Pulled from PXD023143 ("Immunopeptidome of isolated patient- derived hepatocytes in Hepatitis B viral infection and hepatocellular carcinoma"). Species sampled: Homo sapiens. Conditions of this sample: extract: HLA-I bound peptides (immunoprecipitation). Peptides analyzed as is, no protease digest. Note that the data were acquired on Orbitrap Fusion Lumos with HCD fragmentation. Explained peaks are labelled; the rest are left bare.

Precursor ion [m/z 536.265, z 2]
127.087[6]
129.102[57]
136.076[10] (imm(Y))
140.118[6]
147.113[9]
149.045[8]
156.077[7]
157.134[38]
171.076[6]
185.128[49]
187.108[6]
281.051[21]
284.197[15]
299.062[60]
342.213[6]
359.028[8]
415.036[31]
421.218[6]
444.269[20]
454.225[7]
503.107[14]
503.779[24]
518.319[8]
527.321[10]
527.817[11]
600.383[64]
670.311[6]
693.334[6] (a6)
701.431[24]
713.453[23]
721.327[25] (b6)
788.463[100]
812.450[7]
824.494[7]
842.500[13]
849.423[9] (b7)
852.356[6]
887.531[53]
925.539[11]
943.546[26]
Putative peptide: SQRDYAKGF
Conf.: strong, 90%
Next best: none
Modifications: none
Formula: C47H70N14O15
Bond coverage: 2 of 8
Source protein: Hematopoietic lineage cell-specific protein (HCLS1, P14317)
Residues: 186-194
Precursor neutral mass: 1070.515 Da
Order not fixed by the main ion series: S1-A6, G8-F9
Probably mixed in: ALVSTPVRTK, charge 2, m/z 536.33; its peaks: 147.113 -> y1, 185.128 -> b2, 284.197 -> b3, 600.383 -> y5, 701.431 -> y6, 788.463 -> y7, 824.494 -> b8, 887.531 -> y8